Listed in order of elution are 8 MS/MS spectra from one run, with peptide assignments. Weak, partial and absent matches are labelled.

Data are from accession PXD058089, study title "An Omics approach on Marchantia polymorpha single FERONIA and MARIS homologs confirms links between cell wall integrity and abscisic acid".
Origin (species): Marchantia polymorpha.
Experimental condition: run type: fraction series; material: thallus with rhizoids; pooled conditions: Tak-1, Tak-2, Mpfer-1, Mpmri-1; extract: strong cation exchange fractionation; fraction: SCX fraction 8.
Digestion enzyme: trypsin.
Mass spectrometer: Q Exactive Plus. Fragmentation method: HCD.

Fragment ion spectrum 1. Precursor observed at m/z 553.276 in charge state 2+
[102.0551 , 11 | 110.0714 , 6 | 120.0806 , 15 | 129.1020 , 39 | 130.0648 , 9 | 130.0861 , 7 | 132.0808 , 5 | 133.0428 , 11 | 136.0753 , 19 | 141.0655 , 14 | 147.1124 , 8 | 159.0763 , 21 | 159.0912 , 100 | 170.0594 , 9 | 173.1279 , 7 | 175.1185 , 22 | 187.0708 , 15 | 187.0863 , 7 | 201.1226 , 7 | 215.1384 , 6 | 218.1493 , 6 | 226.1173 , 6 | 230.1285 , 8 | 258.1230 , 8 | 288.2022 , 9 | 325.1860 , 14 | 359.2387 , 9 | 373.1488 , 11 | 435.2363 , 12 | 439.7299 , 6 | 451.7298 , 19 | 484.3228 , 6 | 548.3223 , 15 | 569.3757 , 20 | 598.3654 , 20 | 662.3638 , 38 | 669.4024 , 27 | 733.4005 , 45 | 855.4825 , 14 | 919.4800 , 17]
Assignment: GEWANLM(ox)LR
ID confidence: 99%
Mods: oxidation on M7
Intensity explained: 65%
Cleavages seen: 7 of 8
Source protein: Uncharacterized protein (AXG93_2931s1250, A0A176VX81)
Residues: 306-314
Peak labels:
[102.0551 , 11 <E immonium> | 110.0714 , 6 <?> | 120.0806 , 15 <?> | 129.1020 , 39 <?> | 130.0648 , 9 <?> | 130.0861 , 7 <?> | 132.0808 , 5 <?> | 133.0428 , 11 <?> | 136.0753 , 19 <?> | 141.0655 , 14 <?> | 147.1124 , 8 <?> | 159.0763 , 21 <a2> | 159.0912 , 100 <W immonium> | 170.0594 , 9 <?> | 173.1279 , 7 <?> | 175.1185 , 22 <y1> | 187.0708 , 15 <b2> | 187.0863 , 7 <?> | 201.1226 , 7 <?> | 215.1384 , 6 <?> | 218.1493 , 6 <?> | 226.1173 , 6 <?> | 230.1285 , 8 <int. WA-CO> | 258.1230 , 8 <int. WA> | 288.2022 , 9 <y2> | 325.1860 , 14 <?> | 359.2387 , 9 <?> | 373.1488 , 11 <b3> | 435.2363 , 12 <y3> | 439.7299 , 6 <?> | 451.7298 , 19 <y7-NH3++> | 484.3228 , 6 <y4-CH4SO> | 548.3223 , 15 <y4> | 569.3757 , 20 <?> | 598.3654 , 20 <y5-CH4SO> | 662.3638 , 38 <y5> | 669.4024 , 27 <y6-CH4SO> | 733.4005 , 45 <y6> | 855.4825 , 14 <y7-CH4SO> | 919.4800 , 17 <y7>]

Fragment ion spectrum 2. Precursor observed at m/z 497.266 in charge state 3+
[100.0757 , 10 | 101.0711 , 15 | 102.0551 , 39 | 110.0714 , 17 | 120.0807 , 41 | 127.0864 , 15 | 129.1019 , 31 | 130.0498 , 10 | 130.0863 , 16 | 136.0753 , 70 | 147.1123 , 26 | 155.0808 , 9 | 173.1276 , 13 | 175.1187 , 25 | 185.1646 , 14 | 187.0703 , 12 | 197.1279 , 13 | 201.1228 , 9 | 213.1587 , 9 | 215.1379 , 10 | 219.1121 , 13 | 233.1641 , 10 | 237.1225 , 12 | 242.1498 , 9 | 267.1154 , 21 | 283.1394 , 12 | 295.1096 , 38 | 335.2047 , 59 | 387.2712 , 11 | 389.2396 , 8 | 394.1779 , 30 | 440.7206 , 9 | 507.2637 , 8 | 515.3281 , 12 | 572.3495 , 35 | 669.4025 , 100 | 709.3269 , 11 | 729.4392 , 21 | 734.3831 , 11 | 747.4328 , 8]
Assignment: YMVIQGEPGQVLR
ID confidence: 99%
Mods: none
Intensity explained: 64%
Cleavages seen: 8 of 12
Peak labels:
[100.0757 , 10 <?> | 101.0711 , 15 <Q immonium> | 102.0551 , 39 <E immonium> | 110.0714 , 17 <?> | 120.0807 , 41 <?> | 127.0864 , 15 <int. PG-CO> | 129.1019 , 31 <?> | 130.0498 , 10 <?> | 130.0863 , 16 <?> | 136.0753 , 70 <Y immonium> | 147.1123 , 26 <?> | 155.0808 , 9 <int. PG> | 173.1276 , 13 <?> | 175.1187 , 25 <y1> | 185.1646 , 14 <int. VI-CO> | 187.0703 , 12 <int. GE> | 197.1279 , 13 <?> | 201.1228 , 9 <?> | 213.1587 , 9 <int. VI> | 215.1379 , 10 <?> | 219.1121 , 13 <?> | 233.1641 , 10 <?> | 237.1225 , 12 <?> | 242.1498 , 9 <int. IQ> | 267.1154 , 21 <a2> | 283.1394 , 12 <int. PGQ> | 295.1096 , 38 <b2> | 335.2047 , 59 <y6++> | 387.2712 , 11 <y3> | 389.2396 , 8 <?> | 394.1779 , 30 <b3> | 440.7206 , 9 <?> | 507.2637 , 8 <b4> | 515.3281 , 12 <y4> | 572.3495 , 35 <y5> | 669.4025 , 100 <y6> | 709.3269 , 11 <?> | 729.4392 , 21 <?> | 734.3831 , 11 <?> | 747.4328 , 8 <?>]

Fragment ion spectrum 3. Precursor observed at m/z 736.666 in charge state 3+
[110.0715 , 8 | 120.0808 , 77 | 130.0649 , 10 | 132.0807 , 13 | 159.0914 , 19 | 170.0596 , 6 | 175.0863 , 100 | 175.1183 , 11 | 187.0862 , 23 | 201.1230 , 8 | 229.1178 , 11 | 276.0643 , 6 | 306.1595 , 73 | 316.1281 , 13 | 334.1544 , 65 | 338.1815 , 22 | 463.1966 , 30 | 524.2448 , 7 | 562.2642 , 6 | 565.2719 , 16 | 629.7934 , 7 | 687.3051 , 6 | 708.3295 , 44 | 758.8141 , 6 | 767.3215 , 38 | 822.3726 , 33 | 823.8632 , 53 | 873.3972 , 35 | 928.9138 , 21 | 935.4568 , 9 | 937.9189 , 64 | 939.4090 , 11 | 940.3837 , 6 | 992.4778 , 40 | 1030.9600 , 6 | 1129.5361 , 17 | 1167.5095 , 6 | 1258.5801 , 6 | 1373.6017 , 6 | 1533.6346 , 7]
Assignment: FWEVIC(cam)DEHGINPSGEYR
ID confidence: 99%
Mods: carbamidomethylation on C6
Intensity explained: 82%
Cleavages seen: 15 of 17
Peak labels:
[110.0715 , 8 <H immonium> | 120.0808 , 77 <F immonium> | 130.0649 , 10 <?> | 132.0807 , 13 <?> | 159.0914 , 19 <W immonium> | 170.0596 , 6 <?> | 175.0863 , 100 <?> | 175.1183 , 11 <y1> | 187.0862 , 23 <?> | 201.1230 , 8 <int. EV-CO> | 229.1178 , 11 <int. EV> | 276.0643 , 6 <int. C(cam)D> | 306.1595 , 73 <a2> | 316.1281 , 13 <int. WE> | 334.1544 , 65 <b2> | 338.1815 , 22 <y2> | 463.1966 , 30 <b3> | 524.2448 , 7 <y4> | 562.2642 , 6 <b4> | 565.2719 , 16 <y10++> | 629.7934 , 7 <y11++> | 687.3051 , 6 <y12++> | 708.3295 , 44 <y6> | 758.8141 , 6 <y13-NH3++> | 767.3215 , 38 <y13++> | 822.3726 , 33 <y7> | 823.8632 , 53 <y14++> | 873.3972 , 35 <y15++> | 928.9138 , 21 <y16-H2O++> | 935.4568 , 9 <y8> | 937.9189 , 64 <y16++> | 939.4090 , 11 <?> | 940.3837 , 6 <?> | 992.4778 , 40 <y9> | 1030.9600 , 6 <y17++> | 1129.5361 , 17 <y10> | 1167.5095 , 6 <?> | 1258.5801 , 6 <y11> | 1373.6017 , 6 <y12> | 1533.6346 , 7 <y13>]

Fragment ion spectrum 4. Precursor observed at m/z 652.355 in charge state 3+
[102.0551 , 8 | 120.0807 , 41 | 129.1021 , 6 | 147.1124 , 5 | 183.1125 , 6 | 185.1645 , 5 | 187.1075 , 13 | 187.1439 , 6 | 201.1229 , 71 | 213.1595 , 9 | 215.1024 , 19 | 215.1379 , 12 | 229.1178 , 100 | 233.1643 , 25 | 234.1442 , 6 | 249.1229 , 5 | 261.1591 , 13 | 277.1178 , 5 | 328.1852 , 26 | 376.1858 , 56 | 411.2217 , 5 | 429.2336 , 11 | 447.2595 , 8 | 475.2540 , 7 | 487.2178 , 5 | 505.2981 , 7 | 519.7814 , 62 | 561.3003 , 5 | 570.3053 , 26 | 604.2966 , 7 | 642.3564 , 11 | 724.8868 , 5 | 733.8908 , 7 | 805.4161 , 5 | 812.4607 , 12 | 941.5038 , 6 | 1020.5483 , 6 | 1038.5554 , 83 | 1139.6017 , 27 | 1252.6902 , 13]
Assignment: VEFLDVLTPEGLHTGLSK
ID confidence: 99%
Mods: none
Intensity explained: 96%
Cleavages seen: 13 of 17
Peak labels:
[102.0551 , 8 <E immonium> | 120.0807 , 41 <F immonium> | 129.1021 , 6 <y1-H2O> | 147.1124 , 5 <y1> | 183.1125 , 6 <?> | 185.1645 , 5 <int. VL-CO> | 187.1075 , 13 <int. DV-CO> | 187.1439 , 6 <int. LT-CO> | 201.1229 , 71 <a2> | 213.1595 , 9 <int. VL> | 215.1024 , 19 <int. DV> | 215.1379 , 12 <int. LT> | 229.1178 , 100 <b2> | 233.1643 , 25 <int. FL-CO> | 234.1442 , 6 <y2> | 249.1229 , 5 <int. EF-CO> | 261.1591 , 13 <int. FL> | 277.1178 , 5 <int. EF> | 328.1852 , 26 <int. LDV> | 376.1858 , 56 <b3> | 411.2217 , 5 <?> | 429.2336 , 11 <int. DVLT> | 447.2595 , 8 <?> | 475.2540 , 7 <int. FLDV> | 487.2178 , 5 <?> | 505.2981 , 7 <y5> | 519.7814 , 62 <y10++> | 561.3003 , 5 <y11-H2O++> | 570.3053 , 26 <y11++> | 604.2966 , 7 <b5> | 642.3564 , 11 <y6> | 724.8868 , 5 <y14-H2O++> | 733.8908 , 7 <y14++> | 805.4161 , 5 <?> | 812.4607 , 12 <y8> | 941.5038 , 6 <y9> | 1020.5483 , 6 <y10-H2O> | 1038.5554 , 83 <y10> | 1139.6017 , 27 <y11> | 1252.6902 , 13 <y12>]

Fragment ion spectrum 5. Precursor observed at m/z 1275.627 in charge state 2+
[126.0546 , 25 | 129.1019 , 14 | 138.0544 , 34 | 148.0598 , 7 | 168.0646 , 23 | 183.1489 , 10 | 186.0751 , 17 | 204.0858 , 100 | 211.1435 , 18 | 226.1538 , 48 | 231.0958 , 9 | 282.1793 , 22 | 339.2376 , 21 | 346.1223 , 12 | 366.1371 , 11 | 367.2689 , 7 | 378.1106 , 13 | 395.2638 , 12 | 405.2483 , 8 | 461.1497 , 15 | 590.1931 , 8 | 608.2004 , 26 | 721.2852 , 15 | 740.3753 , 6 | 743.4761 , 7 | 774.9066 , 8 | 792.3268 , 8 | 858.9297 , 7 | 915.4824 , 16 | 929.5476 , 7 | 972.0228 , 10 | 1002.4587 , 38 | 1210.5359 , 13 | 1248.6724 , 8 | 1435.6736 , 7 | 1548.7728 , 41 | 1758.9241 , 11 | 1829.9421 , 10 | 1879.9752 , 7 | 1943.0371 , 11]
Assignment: LPKPPPIWGFDNGEPLAITEDDE
ID confidence: 99%
Mods: none
Intensity explained: 61%
Cleavages seen: 11 of 22
Source protein: 50S ribosomal protein 6, chloroplastic (Mp_4g21280, A0AAF6BC92)
Residues: 73-95
Peak labels:
[126.0546 , 25 <?> | 129.1019 , 14 <?> | 138.0544 , 34 <?> | 148.0598 , 7 <y1> | 168.0646 , 23 <?> | 183.1489 , 10 <a2> | 186.0751 , 17 <?> | 204.0858 , 100 <?> | 211.1435 , 18 <b2> | 226.1538 , 48 <int. PK> | 231.0958 , 9 <int. TE> | 282.1793 , 22 <int. PLA> | 339.2376 , 21 <b3> | 346.1223 , 12 <int. TED> | 366.1371 , 11 <?> | 367.2689 , 7 <?> | 378.1106 , 13 <y3> | 395.2638 , 12 <int. PLAI> | 405.2483 , 8 <int. PPPI> | 461.1497 , 15 <int. TEDD> | 590.1931 , 8 <y5-H2O> | 608.2004 , 26 <y5> | 721.2852 , 15 <y6> | 740.3753 , 6 <?> | 743.4761 , 7 <b7> | 774.9066 , 8 <b14++> | 792.3268 , 8 <y7> | 858.9297 , 7 <?> | 915.4824 , 16 <b17++> | 929.5476 , 7 <b8> | 972.0228 , 10 <b18++> | 1002.4587 , 38 <y9> | 1210.5359 , 13 <?> | 1248.6724 , 8 <b11> | 1435.6736 , 7 <?> | 1548.7728 , 41 <b14> | 1758.9241 , 11 <b16> | 1829.9421 , 10 <b17> | 1879.9752 , 7 <?> | 1943.0371 , 11 <b18>]

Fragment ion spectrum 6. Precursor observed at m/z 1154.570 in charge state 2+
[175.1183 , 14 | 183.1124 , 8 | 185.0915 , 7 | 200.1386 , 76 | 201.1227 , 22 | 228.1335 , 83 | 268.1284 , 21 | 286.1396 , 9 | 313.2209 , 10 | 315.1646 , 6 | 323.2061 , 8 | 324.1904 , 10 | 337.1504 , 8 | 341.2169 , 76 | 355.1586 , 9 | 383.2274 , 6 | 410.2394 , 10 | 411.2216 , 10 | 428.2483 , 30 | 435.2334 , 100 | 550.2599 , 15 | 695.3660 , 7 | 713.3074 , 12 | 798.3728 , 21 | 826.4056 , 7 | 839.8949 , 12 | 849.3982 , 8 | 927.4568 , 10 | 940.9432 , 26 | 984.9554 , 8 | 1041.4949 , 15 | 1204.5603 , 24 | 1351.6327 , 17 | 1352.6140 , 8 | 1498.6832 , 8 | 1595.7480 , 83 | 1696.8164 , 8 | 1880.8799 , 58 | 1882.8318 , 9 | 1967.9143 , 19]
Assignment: NLLSPSTPFFYNTLYDPYR
ID confidence: 99%
Mods: none
Intensity explained: 91%
Cleavages seen: 13 of 18
Source protein: UDP-arabinopyranose mutase (AXG93_3217s1280, A0A176VXV8)
Residues: 129-147
Peak labels:
[175.1183 , 14 <y1> | 183.1124 , 8 <int. LS-H2O> | 185.0915 , 7 <int. SP> | 200.1386 , 76 <a2> | 201.1227 , 22 <int. LS> | 228.1335 , 83 <b2> | 268.1284 , 21 <int. PST-H2O> | 286.1396 , 9 <int. PST> | 313.2209 , 10 <a3> | 315.1646 , 6 <?> | 323.2061 , 8 <b3-H2O> | 324.1904 , 10 <b3-NH3> | 337.1504 , 8 <?> | 341.2169 , 76 <b3> | 355.1586 , 9 <?> | 383.2274 , 6 <?> | 410.2394 , 10 <b4-H2O> | 411.2216 , 10 <b4-NH3> | 428.2483 , 30 <b4> | 435.2334 , 100 <y3> | 550.2599 , 15 <y4> | 695.3660 , 7 <b7-H2O> | 713.3074 , 12 <?> | 798.3728 , 21 <y12++> | 826.4056 , 7 <y6> | 839.8949 , 12 <y13-H2O++> | 849.3982 , 8 <?> | 927.4568 , 10 <y7> | 940.9432 , 26 <y15++> | 984.9554 , 8 <?> | 1041.4949 , 15 <y8> | 1204.5603 , 24 <y9> | 1351.6327 , 17 <y10> | 1352.6140 , 8 <?> | 1498.6832 , 8 <y11> | 1595.7480 , 83 <y12> | 1696.8164 , 8 <?> | 1880.8799 , 58 <y15> | 1882.8318 , 9 <?> | 1967.9143 , 19 <y16>]

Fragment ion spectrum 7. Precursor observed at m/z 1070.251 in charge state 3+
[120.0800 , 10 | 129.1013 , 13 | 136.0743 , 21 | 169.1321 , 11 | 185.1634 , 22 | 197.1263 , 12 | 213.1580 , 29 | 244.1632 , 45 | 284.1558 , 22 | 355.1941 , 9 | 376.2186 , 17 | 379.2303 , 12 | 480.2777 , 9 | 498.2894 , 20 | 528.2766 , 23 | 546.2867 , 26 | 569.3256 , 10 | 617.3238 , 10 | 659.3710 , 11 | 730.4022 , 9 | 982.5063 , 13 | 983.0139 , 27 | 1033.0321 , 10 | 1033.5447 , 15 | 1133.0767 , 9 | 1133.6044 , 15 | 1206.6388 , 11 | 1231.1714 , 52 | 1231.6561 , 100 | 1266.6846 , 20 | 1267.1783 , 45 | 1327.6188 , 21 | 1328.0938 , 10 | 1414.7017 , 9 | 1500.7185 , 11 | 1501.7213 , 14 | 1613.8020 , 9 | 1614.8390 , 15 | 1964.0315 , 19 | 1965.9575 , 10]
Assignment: IVYSTIAPVSITPADFVDIKEFATSVSIPK
ID confidence: 60%
Peak labels:
[120.0800 , 10 <F immonium> | 129.1013 , 13 <y1-H2O> | 136.0743 , 21 <Y immonium> | 169.1321 , 11 <?> | 185.1634 , 22 <a2> | 197.1263 , 12 <?> | 213.1580 , 29 <b2> | 244.1632 , 45 <y2> | 284.1558 , 22 <int. PVS> | 355.1941 , 9 <int. APVS> | 376.2186 , 17 <b3> | 379.2303 , 12 <?> | 480.2777 , 9 <?> | 498.2894 , 20 <int. PVSIT> | 528.2766 , 23 <?> | 546.2867 , 26 <b5-H2O> | 569.3256 , 10 <?> | 617.3238 , 10 <?> | 659.3710 , 11 <b6-H2O> | 730.4022 , 9 <b7-H2O> | 982.5063 , 13 <y18++> | 983.0139 , 27 <y18++ isotope> | 1033.0321 , 10 <y19++> | 1033.5447 , 15 <?> | 1133.0767 , 9 <y21++> | 1133.6044 , 15 <?> | 1206.6388 , 11 <y11> | 1231.1714 , 52 <y23++> | 1231.6561 , 100 <?> | 1266.6846 , 20 <y24++> | 1267.1783 , 45 <y24++ isotope> | 1327.6188 , 21 <?> | 1328.0938 , 10 <?> | 1414.7017 , 9 <?> | 1500.7185 , 11 <?> | 1501.7213 , 14 <?> | 1613.8020 , 9 <?> | 1614.8390 , 15 <?> | 1964.0315 , 19 <y18> | 1965.9575 , 10 <?>]

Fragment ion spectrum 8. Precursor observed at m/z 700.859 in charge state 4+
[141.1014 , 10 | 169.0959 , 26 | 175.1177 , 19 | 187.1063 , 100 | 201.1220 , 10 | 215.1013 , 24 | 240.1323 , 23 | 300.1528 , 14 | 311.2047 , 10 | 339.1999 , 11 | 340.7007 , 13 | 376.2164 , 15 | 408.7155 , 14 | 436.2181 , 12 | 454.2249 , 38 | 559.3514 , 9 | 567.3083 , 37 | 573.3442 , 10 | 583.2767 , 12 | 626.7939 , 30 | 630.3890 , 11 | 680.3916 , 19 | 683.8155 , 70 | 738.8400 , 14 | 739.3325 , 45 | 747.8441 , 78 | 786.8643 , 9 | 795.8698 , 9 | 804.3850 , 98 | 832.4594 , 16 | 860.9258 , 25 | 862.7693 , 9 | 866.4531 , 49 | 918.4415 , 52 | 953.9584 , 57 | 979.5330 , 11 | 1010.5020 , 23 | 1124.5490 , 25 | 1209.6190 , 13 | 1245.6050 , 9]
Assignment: DVPAAVDILADILQNSSFDQDRIER
ID confidence: 99%
Mods: none
Intensity explained: 83%
Cleavages seen: 16 of 24
Source protein: mitochondrial processing peptidase (AXG93_3873s1270, A0A176VI01)
Residues: 150-174
Peak labels:
[141.1014 , 10 <int. PA-CO> | 169.0959 , 26 <int. PA> | 175.1177 , 19 <y1> | 187.1063 , 100 <a2> | 201.1220 , 10 <?> | 215.1013 , 24 <b2> | 240.1323 , 23 <int. PAA> | 300.1528 , 14 <int. LAD> | 311.2047 , 10 <?> | 339.1999 , 11 <int. VPAA> | 340.7007 , 13 <?> | 376.2164 , 15 <?> | 408.7155 , 14 <y6++> | 436.2181 , 12 <b5-H2O> | 454.2249 , 38 <b5> | 559.3514 , 9 <?> | 567.3083 , 37 <int. PAAVDI> | 573.3442 , 10 <y4> | 583.2767 , 12 <y9++> | 626.7939 , 30 <y10++> | 630.3890 , 11 <?> | 680.3916 , 19 <?> | 683.8155 , 70 <y11++> | 738.8400 , 14 <y12-H2O++> | 739.3325 , 45 <y12-NH3++> | 747.8441 , 78 <y12++> | 786.8643 , 9 <?> | 795.8698 , 9 <y13-NH3++> | 804.3850 , 98 <y13++> | 832.4594 , 16 <?> | 860.9258 , 25 <y14++> | 862.7693 , 9 <y23+++> | 866.4531 , 49 <?> | 918.4415 , 52 <y15++> | 953.9584 , 57 <y16++> | 979.5330 , 11 <?> | 1010.5020 , 23 <y17++> | 1124.5490 , 25 <y19++> | 1209.6190 , 13 <y21++> | 1245.6050 , 9 <?>]